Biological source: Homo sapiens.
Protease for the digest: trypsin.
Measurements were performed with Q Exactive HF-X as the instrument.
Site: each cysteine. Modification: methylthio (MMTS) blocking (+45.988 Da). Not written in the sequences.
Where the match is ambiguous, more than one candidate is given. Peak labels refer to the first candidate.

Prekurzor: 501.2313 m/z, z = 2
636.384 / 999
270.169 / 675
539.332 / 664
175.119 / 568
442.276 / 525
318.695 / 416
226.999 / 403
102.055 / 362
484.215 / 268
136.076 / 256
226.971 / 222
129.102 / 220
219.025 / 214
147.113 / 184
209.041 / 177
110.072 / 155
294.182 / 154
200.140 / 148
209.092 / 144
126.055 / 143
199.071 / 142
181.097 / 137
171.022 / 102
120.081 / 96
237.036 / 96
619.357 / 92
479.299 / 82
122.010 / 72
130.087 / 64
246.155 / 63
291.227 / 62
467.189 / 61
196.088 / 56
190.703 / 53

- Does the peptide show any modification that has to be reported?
  No modification to report.

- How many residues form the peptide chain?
  It has 9 residues.

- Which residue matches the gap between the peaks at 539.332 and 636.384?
  The spacing of 97.052 matches proline (P), whose residue mass is 97.053.

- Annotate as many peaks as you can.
  102.06 imm(E); 122.01 a1; 175.12 y1; 209.04 a2; 219.03 b2-H2O; 237.04 b2; 246.16 y2; 270.17 y5++; 294.18 PPV internal; 318.70 y6++; 442.28 y4; 539.33 y5; 619.36 y6-NH3; 636.38 y6

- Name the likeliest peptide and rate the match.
  CSEPPPVAR, probability 0.99